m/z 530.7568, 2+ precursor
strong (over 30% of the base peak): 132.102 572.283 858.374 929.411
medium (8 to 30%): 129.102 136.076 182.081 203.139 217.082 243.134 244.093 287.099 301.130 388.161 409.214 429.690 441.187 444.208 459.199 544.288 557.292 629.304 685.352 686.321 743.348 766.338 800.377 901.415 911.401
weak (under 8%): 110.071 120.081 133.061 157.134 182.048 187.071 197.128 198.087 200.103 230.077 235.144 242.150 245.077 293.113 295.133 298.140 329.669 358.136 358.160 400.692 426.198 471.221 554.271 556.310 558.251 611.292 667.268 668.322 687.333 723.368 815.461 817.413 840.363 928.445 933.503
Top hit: YHSALGGGDAL
Confidence in the match: almost certain
Competing matches: none found
Modified residues: none
Chemical formula: C46H69N13O16
Calculated monoisotopic mass: 1059.4985 Da
Precursor error: +0.5 ppm
Explained intensity: 68%
Species: Homo sapiens
Neutral mass: 1059.499 Da
Peak identities: 132.102 [y1 +L] | 203.139 [y2 +A] | 301.130 [b2 +YH] | 388.161 [b3 +S] | 459.199 [b4 +A] | 572.283 [b5 +L] | 629.304 [b6 +G] | 686.321 [b7 +G] | 743.348 [b8 +G] | 858.374 [b9 +D] | 429.690 [b9^2] | 929.411 [b10 +A] | 471.221 [y6-H2O] | 441.187 [b4-H2O] | 554.271 [b5-H2O] | 611.292 [b6-H2O] | 668.322 [b7-H2O] | 840.363 [b9-H2O] | 911.401 [b10-H2O] | 544.288 [a5] | 901.415 [a10] | 187.071 [internal DA] | 230.077 [internal GGD] | 242.150 [internal ALG] | 244.093 [internal GDA] | 287.099 [internal GGGD] | 110.071 [imm H] | 136.076 [imm Y]
Likely interfering peptide: DEKALQDQL/2 at m/z 530.27, with 245.077 [b2] | 444.208 [b4] | 557.292 [b5] | 685.352 [b6] | 800.377 [b7] | 815.461 [y7]

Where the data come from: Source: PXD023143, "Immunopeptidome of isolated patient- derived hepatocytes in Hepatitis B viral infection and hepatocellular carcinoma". The origin of the sample is Homo sapiens. No enzymatic digestion preceded the measurement of these peptides. Run on Orbitrap Fusion Lumos, fragmented with HCD.